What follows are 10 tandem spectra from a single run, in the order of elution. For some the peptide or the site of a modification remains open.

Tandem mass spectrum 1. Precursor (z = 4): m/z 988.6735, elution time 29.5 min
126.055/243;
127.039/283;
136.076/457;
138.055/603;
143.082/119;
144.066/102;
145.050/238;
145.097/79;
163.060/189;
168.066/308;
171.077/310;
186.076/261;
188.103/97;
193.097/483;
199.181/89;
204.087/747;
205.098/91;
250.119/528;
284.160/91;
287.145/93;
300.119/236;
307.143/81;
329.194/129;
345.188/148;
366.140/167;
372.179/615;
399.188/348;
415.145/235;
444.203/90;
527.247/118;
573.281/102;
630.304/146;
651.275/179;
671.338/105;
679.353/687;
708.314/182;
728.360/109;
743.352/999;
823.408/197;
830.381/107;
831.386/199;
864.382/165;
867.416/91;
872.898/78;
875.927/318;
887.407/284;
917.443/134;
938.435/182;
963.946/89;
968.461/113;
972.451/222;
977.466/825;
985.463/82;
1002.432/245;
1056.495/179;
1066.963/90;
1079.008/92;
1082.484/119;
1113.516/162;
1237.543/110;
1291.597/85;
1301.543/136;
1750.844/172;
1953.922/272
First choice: LLSTEGSQNITYHC(+57.02)K, glycosylated (about 2200 Da of glycan, composition uncertain), taking the precursor as the M+1 isotope peak
Confidence: very likely
Could also be: none
Observed mass: 3950.665 Da
Marked peaks:
126.055/243 (none);
127.039/283 (none);
136.076/457 (imm. Y);
138.055/603 (ox HexNAc fragment);
143.082/119 (none);
144.066/102 (ox HexNAc fragment);
145.050/238 (none);
145.097/79 (none);
163.060/189 (none);
168.066/308 (ox HexNAc-2H2O);
171.077/310 (none);
186.076/261 (ox HexNAc-H2O);
188.103/97 (none);
193.097/483 (none);
199.181/89 (a2);
204.087/747 (ox HexNAc);
205.098/91 (none);
250.119/528 (none);
284.160/91 (none);
287.145/93 (none);
300.119/236 (none);
307.143/81 (y2);
329.194/129 (none);
345.188/148 (none);
366.140/167 (ox HexHexNAc);
372.179/615 (none);
399.188/348 (none);
415.145/235 (none);
444.203/90 (y3);
527.247/118 (none);
573.281/102 (none);
630.304/146 (none);
651.275/179 (none);
671.338/105 (none);
679.353/687 (none);
708.314/182 (y5);
728.360/109 (none);
743.352/999 (none);
823.408/197 (none);
830.381/107 (none);
831.386/199 (none);
864.382/165 (none);
867.416/91 (none);
872.898/78 (none);
875.927/318 (Y0 2+);
887.407/284 (none);
917.443/134 (y7-H2O);
938.435/182 (none);
963.946/89 (none);
968.461/113 (none);
972.451/222 (none);
977.466/825 (Y1 2+);
985.463/82 (none);
1002.432/245 (none);
1056.495/179 (none);
1066.963/90 (none);
1079.008/92 (Y2 2+);
1082.484/119 (none);
1113.516/162 (none);
1237.543/110 (none);
1291.597/85 (none);
1301.543/136 (none);
1750.844/172 (Y0);
1953.922/272 (Y1)

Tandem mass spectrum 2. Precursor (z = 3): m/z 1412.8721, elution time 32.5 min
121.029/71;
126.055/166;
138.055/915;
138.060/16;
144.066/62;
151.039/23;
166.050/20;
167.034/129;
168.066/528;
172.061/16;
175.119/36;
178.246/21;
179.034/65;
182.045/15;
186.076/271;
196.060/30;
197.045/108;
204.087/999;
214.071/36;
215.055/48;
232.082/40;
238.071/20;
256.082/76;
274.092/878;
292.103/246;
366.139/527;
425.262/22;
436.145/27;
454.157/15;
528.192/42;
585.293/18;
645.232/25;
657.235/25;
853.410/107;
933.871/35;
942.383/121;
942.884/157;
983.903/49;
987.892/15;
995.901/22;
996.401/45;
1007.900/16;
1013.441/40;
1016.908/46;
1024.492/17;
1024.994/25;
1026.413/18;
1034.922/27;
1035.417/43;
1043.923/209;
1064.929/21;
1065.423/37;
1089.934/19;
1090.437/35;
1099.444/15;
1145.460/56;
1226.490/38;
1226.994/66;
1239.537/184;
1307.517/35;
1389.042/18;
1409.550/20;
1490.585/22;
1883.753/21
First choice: GPNC(+57.02)SEPEC(+57.02)PGNC(+57.02)HLR plus an N-glycan near 2353 Da; its composition is open
Confidence: very likely
Could also be: none
Observed mass: 4235.594 Da
Marked peaks:
121.029/71 (none);
126.055/166 (none);
138.055/915 (ox HexNAc fragment);
138.060/16 (none);
144.066/62 (ox HexNAc fragment);
151.039/23 (none);
166.050/20 (none);
167.034/129 (none);
168.066/528 (ox HexNAc-2H2O);
172.061/16 (none);
175.119/36 (y1);
178.246/21 (none);
179.034/65 (none);
182.045/15 (none);
186.076/271 (ox HexNAc-H2O);
196.060/30 (none);
197.045/108 (none);
204.087/999 (ox HexNAc);
214.071/36 (none);
215.055/48 (none);
232.082/40 (none);
238.071/20 (none);
256.082/76 (none);
274.092/878 (none);
292.103/246 (none);
366.139/527 (ox HexHexNAc);
425.262/22 (y3);
436.145/27 (none);
454.157/15 (none);
528.192/42 (ox Hex2HexNAc);
585.293/18 (y4);
645.232/25 (b6);
657.235/25 (none);
853.410/107 (y7);
933.871/35 (none);
942.383/121 (Y0 2+);
942.884/157 (Y0 2+ iso1);
983.903/49 (none);
987.892/15 (none);
995.901/22 (none);
996.401/45 (none);
1007.900/16 (none);
1013.441/40 (y8);
1016.908/46 (none);
1024.492/17 (none);
1024.994/25 (none);
1026.413/18 (none);
1034.922/27 (none);
1035.417/43 (none);
1043.923/209 (Y1 2+);
1064.929/21 (none);
1065.423/37 (none);
1089.934/19 (none);
1090.437/35 (none);
1099.444/15 (none);
1145.460/56 (Y2 2+);
1226.490/38 (Y3 2+);
1226.994/66 (Y3 2+ iso1);
1239.537/184 (y10);
1307.517/35 (Y4 2+);
1389.042/18 (none);
1409.550/20 (none);
1490.585/22 (none);
1883.753/21 (Y0)

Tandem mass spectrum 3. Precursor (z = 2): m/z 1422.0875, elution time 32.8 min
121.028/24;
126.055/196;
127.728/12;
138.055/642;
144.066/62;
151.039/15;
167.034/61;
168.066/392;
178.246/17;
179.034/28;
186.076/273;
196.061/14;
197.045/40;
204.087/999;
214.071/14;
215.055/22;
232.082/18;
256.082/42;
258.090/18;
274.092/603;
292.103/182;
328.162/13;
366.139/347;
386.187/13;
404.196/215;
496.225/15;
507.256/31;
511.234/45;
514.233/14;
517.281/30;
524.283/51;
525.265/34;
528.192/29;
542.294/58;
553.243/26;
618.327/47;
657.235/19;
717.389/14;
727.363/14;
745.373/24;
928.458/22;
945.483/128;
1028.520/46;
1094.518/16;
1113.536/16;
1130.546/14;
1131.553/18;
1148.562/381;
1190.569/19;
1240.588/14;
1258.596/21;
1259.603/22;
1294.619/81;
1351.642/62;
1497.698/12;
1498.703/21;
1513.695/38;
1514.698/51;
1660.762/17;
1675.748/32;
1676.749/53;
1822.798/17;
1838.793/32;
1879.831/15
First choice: GGN(+1897.68)VTLPC(+57.02)K
Confidence: very likely
Could also be: none
Monoisotopic mass: 2842.1571 Da
Precursor error: +1.2 ppm
Share of listed intensity explained: 83%
Bond coverage: 3 of 8
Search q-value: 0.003
Organism: Homo sapiens
Observed mass: 2842.160 Da
Marked peaks:
121.028/24 (none);
126.055/196 (none);
127.728/12 (none);
138.055/642 (ox HexNAc fragment);
144.066/62 (ox HexNAc fragment);
151.039/15 (none);
167.034/61 (none);
168.066/392 (ox HexNAc-2H2O);
178.246/17 (none);
179.034/28 (none);
186.076/273 (ox HexNAc-H2O);
196.061/14 (none);
197.045/40 (none);
204.087/999 (ox HexNAc);
214.071/14 (none);
215.055/22 (none);
232.082/18 (none);
256.082/42 (none);
258.090/18 (internal-PC(+57.02));
274.092/603 (ox NeuAc-H2O);
292.103/182 (ox NeuAc);
328.162/13 (b4);
366.139/347 (ox HexHexNAc);
386.187/13 (y3-H2O);
404.196/215 (y3);
496.225/15 (none);
507.256/31 (none);
511.234/45 (none);
514.233/14 (none);
517.281/30 (y4);
524.283/51 (b6-H2O);
525.265/34 (b6-NH3);
528.192/29 (ox Hex2HexNAc);
542.294/58 (b6);
553.243/26 (none);
618.327/47 (y5);
657.235/19 (ox HexHexNAcNeuAc);
717.389/14 (none);
727.363/14 (none);
745.373/24 (none);
928.458/22 (none);
945.483/128 (Y0);
1028.520/46 (none);
1094.518/16 (none);
1113.536/16 (none);
1130.546/14 (none);
1131.553/18 (none);
1148.562/381 (Y1);
1190.569/19 (none);
1240.588/14 (none);
1258.596/21 (none);
1259.603/22 (none);
1294.619/81 (Y1+Fuc);
1351.642/62 (Y2);
1497.698/12 (Y2+Fuc);
1498.703/21 (Y2+Fuc iso1);
1513.695/38 (Y3);
1514.698/51 (Y3 iso1);
1660.762/17 (none);
1675.748/32 (Y4);
1676.749/53 (Y4 iso1);
1822.798/17 (none);
1838.793/32 (none);
1879.831/15 (none)

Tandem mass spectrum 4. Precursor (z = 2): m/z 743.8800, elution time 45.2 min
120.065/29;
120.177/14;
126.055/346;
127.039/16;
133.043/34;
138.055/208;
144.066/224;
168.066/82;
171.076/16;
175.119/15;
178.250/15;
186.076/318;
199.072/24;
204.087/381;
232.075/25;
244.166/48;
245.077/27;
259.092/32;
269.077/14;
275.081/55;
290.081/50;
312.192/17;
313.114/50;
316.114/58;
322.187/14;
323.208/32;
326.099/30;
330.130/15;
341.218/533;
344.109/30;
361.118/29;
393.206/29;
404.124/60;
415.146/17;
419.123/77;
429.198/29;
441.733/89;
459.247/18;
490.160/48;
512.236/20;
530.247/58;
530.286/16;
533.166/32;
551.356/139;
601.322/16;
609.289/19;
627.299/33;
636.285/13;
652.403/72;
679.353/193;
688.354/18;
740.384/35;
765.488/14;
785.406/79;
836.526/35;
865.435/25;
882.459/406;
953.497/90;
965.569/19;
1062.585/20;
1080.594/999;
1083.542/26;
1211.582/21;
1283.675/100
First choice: DEAIT(+406.16)PLPPK
Confidence: very likely
Could also be: none
Monoisotopic mass: 1485.7450 Da
Precursor error: +0.3 ppm
Share of listed intensity explained: 62%
Bond coverage: 8 of 9
Organism: Homo sapiens
Observed mass: 1485.745 Da
Marked peaks:
120.065/29 (none);
120.177/14 (none);
126.055/346 (none);
127.039/16 (none);
133.043/34 (none);
138.055/208 (ox HexNAc fragment);
144.066/224 (ox HexNAc fragment);
168.066/82 (ox HexNAc-2H2O);
171.076/16 (none);
175.119/15 (none);
178.250/15 (none);
186.076/318 (ox HexNAc-H2O);
199.072/24 (none);
204.087/381 (ox HexNAc);
232.075/25 (none);
244.166/48 (y2);
245.077/27 (b2);
259.092/32 (none);
269.077/14 (none);
275.081/55 (none);
290.081/50 (none);
312.192/17 (internal-ITP);
313.114/50 (none);
316.114/58 (b3);
322.187/14 (none);
323.208/32 (y3-H2O);
326.099/30 (none);
330.130/15 (none);
341.218/533 (y3);
344.109/30 (none);
361.118/29 (none);
393.206/29 (none);
404.124/60 (none);
415.146/17 (none);
419.123/77 (none);
429.198/29 (b4);
441.733/89 (none);
459.247/18 (none);
490.160/48 (none);
512.236/20 (b5-H2O);
530.247/58 (b5);
530.286/16 (none);
533.166/32 (none);
551.356/139 (y5);
601.322/16 (none);
609.289/19 (b6-H2O);
627.299/33 (b6);
636.285/13 (none);
652.403/72 (y6);
679.353/193 (none);
688.354/18 (none);
740.384/35 (b7);
765.488/14 (y7);
785.406/79 (none);
836.526/35 (y8);
865.435/25 (none);
882.459/406 (none);
953.497/90 (none);
965.569/19 (y9);
1062.585/20 (none);
1080.594/999 (Y0);
1083.542/26 (none);
1211.582/21 (none);
1283.675/100 (Y1)

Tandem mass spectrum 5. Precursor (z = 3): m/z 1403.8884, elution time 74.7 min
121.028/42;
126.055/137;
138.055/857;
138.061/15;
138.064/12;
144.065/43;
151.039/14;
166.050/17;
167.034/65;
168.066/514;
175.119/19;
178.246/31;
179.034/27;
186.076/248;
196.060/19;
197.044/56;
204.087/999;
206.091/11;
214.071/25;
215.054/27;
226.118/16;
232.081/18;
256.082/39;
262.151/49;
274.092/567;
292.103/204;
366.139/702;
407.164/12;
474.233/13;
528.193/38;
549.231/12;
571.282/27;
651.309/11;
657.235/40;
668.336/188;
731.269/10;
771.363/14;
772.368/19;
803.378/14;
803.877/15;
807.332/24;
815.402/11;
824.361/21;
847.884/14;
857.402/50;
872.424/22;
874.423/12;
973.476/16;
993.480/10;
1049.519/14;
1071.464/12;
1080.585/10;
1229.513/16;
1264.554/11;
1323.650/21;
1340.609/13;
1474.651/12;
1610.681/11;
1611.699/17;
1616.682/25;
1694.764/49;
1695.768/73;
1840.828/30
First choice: FEN(+2715.96)QTGFPPPDSR picked at isotope +2
Confidence: very likely
Could also be: none
Monoisotopic mass: 4206.6416 Da
Share of listed intensity explained: 84%
Bond coverage: 8 of 12
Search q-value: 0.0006
Organism: Homo sapiens
Observed mass: 4208.643 Da (M+2 peak)
Marked peaks:
121.028/42 (none);
126.055/137 (none);
138.055/857 (ox HexNAc fragment);
138.061/15 (none);
138.064/12 (none);
144.065/43 (ox HexNAc fragment);
151.039/14 (none);
166.050/17 (none);
167.034/65 (none);
168.066/514 (ox HexNAc-2H2O);
175.119/19 (y1);
178.246/31 (none);
179.034/27 (none);
186.076/248 (ox HexNAc-H2O);
196.060/19 (none);
197.044/56 (none);
204.087/999 (ox HexNAc);
206.091/11 (none);
214.071/25 (none);
215.054/27 (none);
226.118/16 (none);
232.081/18 (none);
256.082/39 (none);
262.151/49 (y2);
274.092/567 (ox NeuAc-H2O);
292.103/204 (ox NeuAc);
366.139/702 (ox HexHexNAc);
407.164/12 (none);
474.233/13 (y4);
528.193/38 (ox Hex2HexNAc);
549.231/12 (none);
571.282/27 (y5);
651.309/11 (y6-NH3);
657.235/40 (ox HexHexNAcNeuAc);
668.336/188 (y6);
731.269/10 (none);
771.363/14 (none);
772.368/19 (none);
803.378/14 (none);
803.877/15 (none);
807.332/24 (b7-NH3);
815.402/11 (y7);
824.361/21 (b7);
847.884/14 (Y1 2+);
857.402/50 (none);
872.424/22 (y8);
874.423/12 (none);
973.476/16 (y9);
993.480/10 (none);
1049.519/14 (none);
1071.464/12 (none);
1080.585/10 (none);
1229.513/16 (none);
1264.554/11 (none);
1323.650/21 (none);
1340.609/13 (none);
1474.651/12 (none);
1610.681/11 (none);
1611.699/17 (none);
1616.682/25 (none);
1694.764/49 (Y1);
1695.768/73 (Y1 iso1);
1840.828/30 (Y1+Fuc)

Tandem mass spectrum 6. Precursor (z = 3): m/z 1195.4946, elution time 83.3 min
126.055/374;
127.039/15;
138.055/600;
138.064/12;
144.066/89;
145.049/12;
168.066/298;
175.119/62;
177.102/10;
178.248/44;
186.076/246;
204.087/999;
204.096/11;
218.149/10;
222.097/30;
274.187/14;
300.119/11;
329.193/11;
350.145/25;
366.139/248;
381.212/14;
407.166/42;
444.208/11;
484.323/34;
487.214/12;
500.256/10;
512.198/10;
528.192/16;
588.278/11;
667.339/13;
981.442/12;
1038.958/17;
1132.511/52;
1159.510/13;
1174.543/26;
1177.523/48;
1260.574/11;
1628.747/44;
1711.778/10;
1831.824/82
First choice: VDLEDFENNTAYAK with an N-glycan of about 1956 Da, composition not settled
Confidence: very likely
Could also be: none
Observed mass: 3583.462 Da
Marked peaks:
126.055/374 (none);
127.039/15 (none);
138.055/600 (ox HexNAc fragment);
138.064/12 (none);
144.066/89 (ox HexNAc fragment);
145.049/12 (none);
168.066/298 (ox HexNAc-2H2O);
175.119/62 (none);
177.102/10 (none);
178.248/44 (none);
186.076/246 (ox HexNAc-H2O);
204.087/999 (ox HexNAc);
204.096/11 (none);
218.149/10 (y2);
222.097/30 (none);
274.187/14 (none);
300.119/11 (none);
329.193/11 (none);
350.145/25 (none);
366.139/248 (ox HexHexNAc);
381.212/14 (y3);
407.166/42 (none);
444.208/11 (none);
484.323/34 (none);
487.214/12 (none);
500.256/10 (none);
512.198/10 (ox HexHexNAcFuc);
528.192/16 (ox Hex2HexNAc);
588.278/11 (none);
667.339/13 (y6);
981.442/12 (none);
1038.958/17 (none);
1132.511/52 (none);
1159.510/13 (b10-H2O);
1174.543/26 (none);
1177.523/48 (b10);
1260.574/11 (none);
1628.747/44 (Y0);
1711.778/10 (none);
1831.824/82 (Y1)

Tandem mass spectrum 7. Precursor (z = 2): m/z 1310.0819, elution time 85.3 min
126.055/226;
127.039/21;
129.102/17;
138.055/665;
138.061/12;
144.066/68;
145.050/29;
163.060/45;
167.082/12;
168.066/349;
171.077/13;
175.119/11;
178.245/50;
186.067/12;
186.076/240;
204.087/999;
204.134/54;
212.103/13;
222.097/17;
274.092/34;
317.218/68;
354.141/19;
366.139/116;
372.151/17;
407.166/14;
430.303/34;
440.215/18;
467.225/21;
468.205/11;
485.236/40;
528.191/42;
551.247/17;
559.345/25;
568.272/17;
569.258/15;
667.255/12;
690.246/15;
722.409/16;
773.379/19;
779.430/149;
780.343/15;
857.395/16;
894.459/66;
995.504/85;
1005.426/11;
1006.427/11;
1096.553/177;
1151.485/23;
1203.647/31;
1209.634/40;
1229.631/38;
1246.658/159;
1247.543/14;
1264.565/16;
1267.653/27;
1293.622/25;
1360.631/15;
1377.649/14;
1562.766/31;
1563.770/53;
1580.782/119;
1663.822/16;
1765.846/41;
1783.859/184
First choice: EAGNITTDGYEILGK, glycosylated (about 1038 Da of glycan, composition uncertain)
Confidence: very likely
Could also be: none
Observed mass: 2618.149 Da
Marked peaks:
126.055/226 (none);
127.039/21 (none);
129.102/17 (y1-H2O);
138.055/665 (ox HexNAc fragment);
138.061/12 (none);
144.066/68 (ox HexNAc fragment);
145.050/29 (none);
163.060/45 (none);
167.082/12 (none);
168.066/349 (ox HexNAc-2H2O);
171.077/13 (none);
175.119/11 (none);
178.245/50 (none);
186.067/12 (none);
186.076/240 (ox HexNAc-H2O);
204.087/999 (ox HexNAc);
204.134/54 (y2);
212.103/13 (none);
222.097/17 (none);
274.092/34 (none);
317.218/68 (y3);
354.141/19 (b4-H2O);
366.139/116 (ox HexHexNAc);
372.151/17 (b4);
407.166/14 (none);
430.303/34 (y4);
440.215/18 (none);
467.225/21 (b5-H2O);
468.205/11 (b5-NH3);
485.236/40 (b5);
528.191/42 (ox Hex2HexNAc);
551.247/17 (none);
559.345/25 (y5);
568.272/17 (b6-H2O);
569.258/15 (b6-NH3);
667.255/12 (none);
690.246/15 (none);
722.409/16 (y6);
773.379/19 (none);
779.430/149 (y7);
780.343/15 (none);
857.395/16 (none);
894.459/66 (y8);
995.504/85 (y9);
1005.426/11 (none);
1006.427/11 (none);
1096.553/177 (y10);
1151.485/23 (b11);
1203.647/31 (none);
1209.634/40 (y11);
1229.631/38 (none);
1246.658/159 (none);
1247.543/14 (b12-NH3);
1264.565/16 (b12);
1267.653/27 (none);
1293.622/25 (none);
1360.631/15 (b13-NH3);
1377.649/14 (b13);
1562.766/31 (none);
1563.770/53 (none);
1580.782/119 (Y0);
1663.822/16 (none);
1765.846/41 (none);
1783.859/184 (Y1)

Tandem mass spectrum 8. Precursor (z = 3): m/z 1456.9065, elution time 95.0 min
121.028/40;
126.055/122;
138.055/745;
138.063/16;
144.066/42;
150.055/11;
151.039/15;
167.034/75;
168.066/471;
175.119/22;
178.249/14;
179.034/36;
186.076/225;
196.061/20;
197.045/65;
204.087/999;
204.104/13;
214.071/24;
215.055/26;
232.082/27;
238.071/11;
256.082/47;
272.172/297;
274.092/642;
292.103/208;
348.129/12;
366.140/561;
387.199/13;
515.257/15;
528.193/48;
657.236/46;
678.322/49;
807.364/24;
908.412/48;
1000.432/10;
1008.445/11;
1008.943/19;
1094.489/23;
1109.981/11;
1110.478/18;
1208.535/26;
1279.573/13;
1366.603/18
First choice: VAYSNDSANWTEYQDPR plus an N-glycan near 2353 Da; its composition is open
Confidence: very likely
Could also be: none
Observed mass: 4367.698 Da
Marked peaks:
121.028/40 (none);
126.055/122 (none);
138.055/745 (ox HexNAc fragment);
138.063/16 (none);
144.066/42 (ox HexNAc fragment);
150.055/11 (none);
151.039/15 (none);
167.034/75 (none);
168.066/471 (ox HexNAc-2H2O);
175.119/22 (y1);
178.249/14 (none);
179.034/36 (none);
186.076/225 (ox HexNAc-H2O);
196.061/20 (none);
197.045/65 (none);
204.087/999 (ox HexNAc);
204.104/13 (none);
214.071/24 (none);
215.055/26 (none);
232.082/27 (none);
238.071/11 (none);
256.082/47 (none);
272.172/297 (y2);
274.092/642 (none);
292.103/208 (none);
348.129/12 (none);
366.140/561 (ox HexHexNAc);
387.199/13 (y3);
515.257/15 (y4);
528.193/48 (ox Hex2HexNAc);
657.236/46 (none);
678.322/49 (y5);
807.364/24 (y6);
908.412/48 (y7);
1000.432/10 (none);
1008.445/11 (Y0 2+);
1008.943/19 (Y0 2+ iso1);
1094.489/23 (y8);
1109.981/11 (Y1 2+);
1110.478/18 (Y1 2+ iso1);
1208.535/26 (y9);
1279.573/13 (y10);
1366.603/18 (y11)

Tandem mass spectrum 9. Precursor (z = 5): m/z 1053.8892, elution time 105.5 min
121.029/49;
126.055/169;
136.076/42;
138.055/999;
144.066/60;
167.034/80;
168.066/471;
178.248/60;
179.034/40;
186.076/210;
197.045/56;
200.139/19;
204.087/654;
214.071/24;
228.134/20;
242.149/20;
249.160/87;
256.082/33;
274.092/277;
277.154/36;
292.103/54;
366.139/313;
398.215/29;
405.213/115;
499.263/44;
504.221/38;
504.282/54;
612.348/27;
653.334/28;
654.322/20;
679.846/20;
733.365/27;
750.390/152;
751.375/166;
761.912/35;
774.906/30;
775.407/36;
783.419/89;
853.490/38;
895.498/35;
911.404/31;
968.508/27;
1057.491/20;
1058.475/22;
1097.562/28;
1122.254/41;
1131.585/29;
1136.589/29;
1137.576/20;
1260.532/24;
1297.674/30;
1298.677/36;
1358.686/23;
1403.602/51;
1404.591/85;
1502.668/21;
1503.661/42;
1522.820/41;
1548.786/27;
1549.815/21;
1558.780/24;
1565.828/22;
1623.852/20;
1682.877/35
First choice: unknown
Observed mass: 5264.410 Da

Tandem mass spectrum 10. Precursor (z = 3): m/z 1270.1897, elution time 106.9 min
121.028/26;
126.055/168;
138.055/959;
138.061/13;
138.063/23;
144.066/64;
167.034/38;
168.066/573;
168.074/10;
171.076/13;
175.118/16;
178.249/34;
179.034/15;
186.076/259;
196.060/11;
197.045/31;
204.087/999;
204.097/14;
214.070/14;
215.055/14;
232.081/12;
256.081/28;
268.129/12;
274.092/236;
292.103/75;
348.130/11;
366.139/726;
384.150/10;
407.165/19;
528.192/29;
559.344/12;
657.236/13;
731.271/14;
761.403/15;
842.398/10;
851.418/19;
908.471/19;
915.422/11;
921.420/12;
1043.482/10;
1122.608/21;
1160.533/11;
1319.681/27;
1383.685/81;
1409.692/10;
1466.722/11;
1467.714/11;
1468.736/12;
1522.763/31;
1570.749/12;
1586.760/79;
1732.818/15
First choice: N(+2424.87)M(+15.99)TLFSDLVAEK
Confidence: very likely
Could also be: none
Monoisotopic mass: 3807.5423 Da
Precursor error: +1.3 ppm
Share of listed intensity explained: 85%
Bond coverage: 4 of 11
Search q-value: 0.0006
Organism: Homo sapiens
Observed mass: 3807.547 Da
Marked peaks:
121.028/26 (none);
126.055/168 (none);
138.055/959 (ox HexNAc fragment);
138.061/13 (none);
138.063/23 (none);
144.066/64 (ox HexNAc fragment);
167.034/38 (none);
168.066/573 (ox HexNAc-2H2O);
168.074/10 (none);
171.076/13 (none);
175.118/16 (none);
178.249/34 (none);
179.034/15 (none);
186.076/259 (ox HexNAc-H2O);
196.060/11 (none);
197.045/31 (none);
204.087/999 (ox HexNAc);
204.097/14 (none);
214.070/14 (none);
215.055/14 (none);
232.081/12 (none);
256.081/28 (none);
268.129/12 (none);
274.092/236 (ox NeuAc-H2O);
292.103/75 (ox NeuAc);
348.130/11 (none);
366.139/726 (ox HexHexNAc);
384.150/10 (none);
407.165/19 (none);
528.192/29 (ox Hex2HexNAc);
559.344/12 (y5);
657.236/13 (ox HexHexNAcNeuAc);
731.271/14 (none);
761.403/15 (y7);
842.398/10 (none);
851.418/19 (none);
908.471/19 (y8);
915.422/11 (none);
921.420/12 (b8-NH3);
1043.482/10 (none);
1122.608/21 (y10);
1160.533/11 (none);
1319.681/27 (none);
1383.685/81 (Y0);
1409.692/10 (none);
1466.722/11 (none);
1467.714/11 (none);
1468.736/12 (none);
1522.763/31 (none);
1570.749/12 (none);
1586.760/79 (Y1);
1732.818/15 (Y1+Fuc)

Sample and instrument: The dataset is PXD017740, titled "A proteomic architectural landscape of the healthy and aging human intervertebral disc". The biological source of the sample is Homo sapiens. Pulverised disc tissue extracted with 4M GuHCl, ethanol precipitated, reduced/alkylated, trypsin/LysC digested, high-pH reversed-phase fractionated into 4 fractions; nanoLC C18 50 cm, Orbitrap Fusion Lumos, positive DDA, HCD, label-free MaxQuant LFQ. The sample: material: intervertebral disc; extract: 4M guanidine hydrochloride extract, tryptic peptides; fraction: high pH reversed-phase fraction 2. Proteolysis: trypsin. The spectra come from Orbitrap Fusion Lumos, and fragmentation was by HCD.